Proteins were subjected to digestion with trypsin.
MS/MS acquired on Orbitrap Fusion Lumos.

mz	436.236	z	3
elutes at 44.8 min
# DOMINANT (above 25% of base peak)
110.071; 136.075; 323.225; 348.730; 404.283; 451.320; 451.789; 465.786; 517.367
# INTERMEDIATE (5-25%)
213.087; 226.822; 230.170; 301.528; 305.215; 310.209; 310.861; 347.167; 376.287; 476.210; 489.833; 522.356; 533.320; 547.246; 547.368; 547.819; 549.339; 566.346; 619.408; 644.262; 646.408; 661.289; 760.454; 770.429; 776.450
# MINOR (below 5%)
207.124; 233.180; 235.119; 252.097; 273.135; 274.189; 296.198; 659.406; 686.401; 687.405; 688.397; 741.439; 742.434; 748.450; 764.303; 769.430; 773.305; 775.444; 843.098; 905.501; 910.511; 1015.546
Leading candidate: [TMTpro]-VLENAEGDR (prob. 0.99)
Modified residues: a TMTpro tag on the N-terminus | Explained intensity: 26% | Cleavages seen: 6 of 8 | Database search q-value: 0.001 | Observed mass: 1305.686 Da | Order not shown by the fragments: G7-R9
Ion assignments: intact tag (305.215), y3 (347.167), a1 (376.287), b1 (404.283), y4 (476.210), b2 (517.367), y5 (547.246), y6-17 (644.262), b3 (646.408), y6 (661.289), b4-18 (742.434), b4 (760.454), y7-17 (773.305)